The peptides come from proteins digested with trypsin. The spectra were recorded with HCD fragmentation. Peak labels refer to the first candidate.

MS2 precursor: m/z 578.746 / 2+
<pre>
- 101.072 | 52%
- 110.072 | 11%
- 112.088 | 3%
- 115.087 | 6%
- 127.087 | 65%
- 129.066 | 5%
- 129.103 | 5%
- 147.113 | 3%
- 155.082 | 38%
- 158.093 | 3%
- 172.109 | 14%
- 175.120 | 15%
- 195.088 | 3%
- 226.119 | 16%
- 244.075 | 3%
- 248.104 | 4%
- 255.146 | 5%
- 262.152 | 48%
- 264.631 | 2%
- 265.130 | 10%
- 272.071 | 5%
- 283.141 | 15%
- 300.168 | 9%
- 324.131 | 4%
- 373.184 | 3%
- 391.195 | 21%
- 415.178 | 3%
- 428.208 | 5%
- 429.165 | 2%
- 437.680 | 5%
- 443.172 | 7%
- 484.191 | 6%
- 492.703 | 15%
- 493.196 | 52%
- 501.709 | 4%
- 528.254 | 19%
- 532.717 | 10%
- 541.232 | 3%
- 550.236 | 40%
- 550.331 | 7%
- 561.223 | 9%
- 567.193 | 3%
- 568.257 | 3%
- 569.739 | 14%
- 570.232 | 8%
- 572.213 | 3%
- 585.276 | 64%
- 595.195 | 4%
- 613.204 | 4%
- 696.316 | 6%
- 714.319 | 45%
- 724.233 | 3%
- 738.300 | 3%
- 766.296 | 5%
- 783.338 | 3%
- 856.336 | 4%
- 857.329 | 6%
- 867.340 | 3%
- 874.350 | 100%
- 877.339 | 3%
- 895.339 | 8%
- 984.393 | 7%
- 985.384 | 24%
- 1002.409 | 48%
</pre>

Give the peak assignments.
175.120 y(1), 262.152 y(2), 391.195 y(3), 528.254 y(4), 585.276 y(5), 714.319 y(6), 874.350 y(7), 437.680 y(7)++, 1002.409 y(8), 501.709 y(8)++, 550.236 y(9)++, 155.082 b(2), 283.141 b(3), 443.172 b(4), 572.213 b(5), 766.296 b(7), 895.339 b(8), 158.093 y(1)-NH3, 373.184 y(3)-H2O, 856.336 y(7)-H2O, 857.329 y(7)-NH3, 429.165 y(7)-NH3++, 984.393 y(8)-H2O, 985.384 y(8)-NH3, 492.703 y(8)-H2O++, 493.196 y(8)-NH3++, 541.232 y(9)-H2O++, 265.130 b(3)-H2O, 127.087 a(2), 255.146 a(3), 415.178 a(4), 738.300 a(7), 867.340 a(8), 569.739 parent-H2O++, 570.232 parent-NH3++, 195.088 internal GH, 226.119 internal PQ, 324.131 internal EGH, 101.072 immonium Q, 110.072 immonium H, 112.088 immonium R-NH3

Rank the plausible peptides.
GPQC(+57.02)EGHESR
Estimated probability: 99%

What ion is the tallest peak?
The peak at m/z 874.350 belongs to y(7), i.e. the last 7 residues (CEGHESR), charge 1+.

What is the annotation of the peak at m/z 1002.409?
At m/z 1002.409 the ion is y(8), which denotes the last 8 residues (QCEGHESR), charge 1+.

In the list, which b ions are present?
b2, b3, b4, b5, b7 and b8.